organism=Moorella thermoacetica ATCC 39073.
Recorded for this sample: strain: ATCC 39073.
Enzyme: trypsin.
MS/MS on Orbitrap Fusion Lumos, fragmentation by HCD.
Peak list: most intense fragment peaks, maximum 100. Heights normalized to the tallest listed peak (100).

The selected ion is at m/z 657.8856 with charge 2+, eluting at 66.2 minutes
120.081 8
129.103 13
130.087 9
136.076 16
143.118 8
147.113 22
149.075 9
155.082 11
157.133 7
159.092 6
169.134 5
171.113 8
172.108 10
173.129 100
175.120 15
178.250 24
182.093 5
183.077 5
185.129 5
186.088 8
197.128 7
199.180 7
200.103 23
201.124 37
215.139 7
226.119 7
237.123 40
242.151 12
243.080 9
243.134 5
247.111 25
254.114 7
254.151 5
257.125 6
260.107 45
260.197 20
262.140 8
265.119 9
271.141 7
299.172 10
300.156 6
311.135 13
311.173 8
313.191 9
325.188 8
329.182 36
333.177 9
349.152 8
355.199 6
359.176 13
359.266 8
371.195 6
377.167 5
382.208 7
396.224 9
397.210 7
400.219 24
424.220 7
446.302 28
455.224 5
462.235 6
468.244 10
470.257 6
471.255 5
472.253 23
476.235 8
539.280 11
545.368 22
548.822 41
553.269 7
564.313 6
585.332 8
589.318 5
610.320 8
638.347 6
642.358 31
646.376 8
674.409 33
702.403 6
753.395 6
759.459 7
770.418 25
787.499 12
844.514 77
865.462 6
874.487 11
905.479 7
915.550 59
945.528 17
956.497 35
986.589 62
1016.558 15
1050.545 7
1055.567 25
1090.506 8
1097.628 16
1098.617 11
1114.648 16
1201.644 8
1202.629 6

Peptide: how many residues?
Peptide length = 13 residues.

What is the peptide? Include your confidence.
SLQAAGLEVSVIK
Probability: 99%

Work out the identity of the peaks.
129.10	y1-H2O
130.09	y1-NH3
143.12	int. GL-CO
147.11	y1
171.11	int. GL
172.11	int. QA-CO
173.13	a2
200.10	int. QA
201.12	b2
215.14	int. LE-CO
242.15	int. LQ
243.13	int. LE
260.20	y2
271.14	int. QAA
300.16	int. GLE
311.17	b3-H2O
329.18	b3
359.27	y3
371.20	int. AGLE
382.21	b4-H2O
400.22	b4
446.30	y4
471.26	b5
545.37	y5
548.82	y11-H2O^2
674.41	y6
787.50	y7
844.51	y8
915.55	y9
956.50	b10
986.59	y10
1055.57	b11
1097.63	y11-NH3
1114.65	y11
Further peaks fit a co-eluting peptide: MQVWQGLPAER, charge 2, m/z 657.84; its peaks: y1 175.12, b2 260.11, b3 359.18, y4 472.25, y5 585.33, y6 642.36, y7 770.42